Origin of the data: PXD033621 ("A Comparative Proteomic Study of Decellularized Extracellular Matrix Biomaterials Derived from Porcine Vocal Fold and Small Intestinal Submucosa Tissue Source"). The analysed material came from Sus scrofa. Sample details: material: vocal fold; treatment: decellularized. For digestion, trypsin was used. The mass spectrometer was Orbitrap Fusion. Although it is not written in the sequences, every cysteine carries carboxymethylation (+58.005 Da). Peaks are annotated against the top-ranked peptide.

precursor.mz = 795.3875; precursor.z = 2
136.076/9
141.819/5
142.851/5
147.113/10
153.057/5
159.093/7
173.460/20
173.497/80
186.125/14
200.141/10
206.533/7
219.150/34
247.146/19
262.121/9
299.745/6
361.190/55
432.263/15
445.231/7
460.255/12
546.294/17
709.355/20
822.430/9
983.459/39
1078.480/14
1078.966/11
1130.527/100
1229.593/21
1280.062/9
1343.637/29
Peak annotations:
- 147.113: y1 +K
- 546.294: y5
- 709.355: y6 +Y
- 822.430: y7 +L
- 983.459: y8 +C
- 1130.527: y9 +F
- 1229.593: y10 +V
- 1343.637: y11 +N
- 247.146: b2 +VF
- 361.190: b3 +N
- 460.255: b4 +V
- 219.150: a2
- 432.263: a4
- 262.121: int FN
- 136.076: immonium Y
Sequence: VFNVFCLYGNVEK
P(correct): 0.99
Formula: C74H108N16O21S | Precursor error: +0.6 ppm | Matched intensity: 67% | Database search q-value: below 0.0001 | Residues the ladder does not order: V1-F2, G9-E12